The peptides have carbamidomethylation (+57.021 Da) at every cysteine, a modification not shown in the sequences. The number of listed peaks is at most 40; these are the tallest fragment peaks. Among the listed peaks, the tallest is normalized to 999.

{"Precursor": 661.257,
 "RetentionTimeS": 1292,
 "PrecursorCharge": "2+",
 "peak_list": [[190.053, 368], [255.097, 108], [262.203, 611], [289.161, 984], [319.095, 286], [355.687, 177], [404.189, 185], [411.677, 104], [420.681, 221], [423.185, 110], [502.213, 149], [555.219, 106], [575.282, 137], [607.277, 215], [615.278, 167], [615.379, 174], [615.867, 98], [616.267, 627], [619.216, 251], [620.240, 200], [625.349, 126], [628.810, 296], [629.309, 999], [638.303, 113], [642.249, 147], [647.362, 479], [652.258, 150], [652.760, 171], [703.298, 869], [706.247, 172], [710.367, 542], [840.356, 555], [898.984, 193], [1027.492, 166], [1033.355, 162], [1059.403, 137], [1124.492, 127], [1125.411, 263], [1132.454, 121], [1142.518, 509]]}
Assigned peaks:
289.161 y2
404.189 y3
616.267 y5
703.298 y6
840.356 y7
420.681 y7++
502.213 y8++
1132.454 y9
190.053 b1
319.095 b2
619.216 b4
706.247 b5
1033.355 b8
411.677 y7-H2O++
255.097 b2-CH4SO
555.219 b4-CH4SO
642.249 b5-CH4SO
652.258 parent-H2O++
652.760 parent-H2O++ 13C
Candidate sequences:
1. [Acetyl]-M[Oxidation]EYHSPDDNR (confidence 99%)
Bond coverage: 7 of 9; Species: Homo sapiens; Order not shown by the fragments: P6-D7, N9-R10

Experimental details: Organism(s): Homo sapiens. Experimental condition: strain: BT-474; material: cultured breast cancer cells; extract: full proteome, hydrophilic strong anion exchange fractionation; fraction: 18. Peptide fragmentation: HCD.